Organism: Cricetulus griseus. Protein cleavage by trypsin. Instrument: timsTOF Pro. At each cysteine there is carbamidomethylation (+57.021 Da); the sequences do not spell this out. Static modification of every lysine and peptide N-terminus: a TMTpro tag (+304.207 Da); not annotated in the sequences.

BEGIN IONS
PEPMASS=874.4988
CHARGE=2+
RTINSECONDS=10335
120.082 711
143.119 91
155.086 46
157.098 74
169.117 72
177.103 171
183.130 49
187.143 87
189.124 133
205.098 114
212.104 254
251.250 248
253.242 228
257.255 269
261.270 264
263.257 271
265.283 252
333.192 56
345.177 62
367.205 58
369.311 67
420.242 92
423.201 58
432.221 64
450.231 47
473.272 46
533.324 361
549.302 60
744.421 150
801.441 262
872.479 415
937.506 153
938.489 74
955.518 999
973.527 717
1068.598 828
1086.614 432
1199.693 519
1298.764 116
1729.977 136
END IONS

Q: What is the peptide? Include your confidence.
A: DIPNGATLLVGGFGL, probability 99%

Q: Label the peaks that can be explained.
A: 189.124 y2 +GL | 450.231 y5 +GGF | 549.302 y6 +V | 420.242 b1 +D | 533.324 b2 +I | 744.421 b4 +PN | 801.441 b5 +G | 872.479 b6 +A | 973.527 b7 +T | 1086.614 b8 +L | 1199.693 b9 +L | 1298.764 b10 +V | 955.518 b7-18 | 1068.598 b8-18 | 157.098 VG internal | 177.103 GF-28 internal | 205.098 GF internal | 212.104 PN internal | 120.082 imm F